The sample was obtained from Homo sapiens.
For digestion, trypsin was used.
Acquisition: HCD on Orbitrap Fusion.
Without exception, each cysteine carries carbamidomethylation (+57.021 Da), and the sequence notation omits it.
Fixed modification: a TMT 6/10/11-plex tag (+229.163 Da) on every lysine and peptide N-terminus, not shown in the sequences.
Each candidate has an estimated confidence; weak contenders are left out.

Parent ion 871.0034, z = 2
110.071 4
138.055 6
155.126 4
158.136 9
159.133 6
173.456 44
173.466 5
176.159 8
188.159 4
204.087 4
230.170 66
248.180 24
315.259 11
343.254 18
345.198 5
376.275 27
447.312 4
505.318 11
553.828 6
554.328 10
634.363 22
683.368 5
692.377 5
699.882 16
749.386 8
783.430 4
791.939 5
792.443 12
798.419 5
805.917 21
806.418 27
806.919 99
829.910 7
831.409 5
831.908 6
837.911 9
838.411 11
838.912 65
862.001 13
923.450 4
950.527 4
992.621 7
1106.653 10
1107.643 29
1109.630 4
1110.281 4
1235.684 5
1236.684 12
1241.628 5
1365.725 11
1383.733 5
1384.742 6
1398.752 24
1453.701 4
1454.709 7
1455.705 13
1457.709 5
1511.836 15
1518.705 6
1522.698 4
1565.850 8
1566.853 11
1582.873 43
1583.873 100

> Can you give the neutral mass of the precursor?
1739.992 Da [(m/z − 1.00728) × 2].

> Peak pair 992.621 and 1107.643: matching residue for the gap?
The match is aspartate (D): gap 115.022, residue mass 115.027.

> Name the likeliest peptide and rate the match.
IYEKDEEK
Confidence: very strong, 99%
Could also be: none found

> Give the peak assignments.
230.170 = whole tag, 315.259 = a1, 343.254 = b1, 376.275 = y1, 505.318 = y2, 553.828 = y5(2+), 554.328 = b5(2+), 634.363 = y3, 683.368 = b7(2+), 699.882 = y7(2+), 749.386 = y4, 862.001 = parent-H2O(2+), 992.621 = b4, 1106.653 = y5, 1107.643 = b5, 1235.684 = y6, 1236.684 = b6, 1365.725 = b7, 1398.752 = y7

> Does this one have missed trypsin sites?
Total missed: 1 (after K4).

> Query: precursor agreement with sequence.
The mass error is +0.5 ppm, as the calculated m/z is 871.0030.